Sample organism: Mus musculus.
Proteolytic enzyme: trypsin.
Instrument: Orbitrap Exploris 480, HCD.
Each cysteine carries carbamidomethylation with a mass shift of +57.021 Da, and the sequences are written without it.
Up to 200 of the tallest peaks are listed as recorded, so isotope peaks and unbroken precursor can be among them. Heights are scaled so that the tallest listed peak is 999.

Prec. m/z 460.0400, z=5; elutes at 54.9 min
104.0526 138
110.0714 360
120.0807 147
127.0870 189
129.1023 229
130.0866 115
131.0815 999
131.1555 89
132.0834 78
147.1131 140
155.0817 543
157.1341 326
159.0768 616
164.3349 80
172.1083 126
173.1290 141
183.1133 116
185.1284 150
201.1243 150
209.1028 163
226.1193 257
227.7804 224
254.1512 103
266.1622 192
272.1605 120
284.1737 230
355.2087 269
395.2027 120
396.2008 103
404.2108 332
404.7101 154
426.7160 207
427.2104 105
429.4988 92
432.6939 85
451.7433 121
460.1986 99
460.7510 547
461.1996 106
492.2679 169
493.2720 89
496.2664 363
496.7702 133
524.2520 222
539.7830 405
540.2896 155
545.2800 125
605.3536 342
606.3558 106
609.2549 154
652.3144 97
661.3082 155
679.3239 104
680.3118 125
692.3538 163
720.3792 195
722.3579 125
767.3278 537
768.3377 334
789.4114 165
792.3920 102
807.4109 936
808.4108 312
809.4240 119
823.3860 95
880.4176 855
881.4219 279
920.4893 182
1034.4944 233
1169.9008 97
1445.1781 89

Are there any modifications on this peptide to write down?
No, none.

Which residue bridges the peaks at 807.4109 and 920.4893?
Here the gap is 113.0784, a match for leucine or isoleucine (L/I) with its residue mass of 113.0841.

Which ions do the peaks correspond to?
110.0714  imm(H)
127.0870  int(PG-CO)
129.1023  y1-H2O
130.0866  y1-NH3
131.0815  a2
132.0834  a2 isotope
147.1131  y1
155.0817  int(PG)
157.1341  int(AL-CO)
159.0768  b2
173.1290  int(LS-CO)
183.1133  int(LS-H2O)
185.1284  int(AL)
201.1243  int(LS)
209.1028  int(HA)
226.1193  int(PGA)
254.1512  int(ALS-H2O)
266.1622  y2-H2O
272.1605  int(ALS)
284.1737  y2
355.2087  y3
395.2027  y7-H2O^2+
404.2108  y7^2+
404.7101  y7^2+ isotope
451.7433  y8-H2O^2+
492.2679  y4
493.2720  y4 isotope
496.2664  y9^2+
496.7702  y9^2+ isotope
539.7830  y10^2+
540.2896  y10^2+ isotope
605.3536  y5
606.3558  y5 isotope
652.3144  b7
720.3792  y6
767.3278  b8
768.3377  b8 isotope
789.4114  y7-H2O
807.4109  y7
808.4108  y7 isotope
880.4176  b9
881.4219  b9 isotope
920.4893  y8
1034.4944  b11

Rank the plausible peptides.
1) SAAGHLDDLPGALSALSDLHAHK (99%)

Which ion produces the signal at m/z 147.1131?
The signal at m/z 147.1131 corresponds to y1, namely the last residue (K), charge 1+.

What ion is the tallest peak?
For m/z 131.0815, the assignment is a2: the first 2 residues (SA), charge 1+, minus CO.

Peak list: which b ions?
b2, b7, b8, b9 and b11.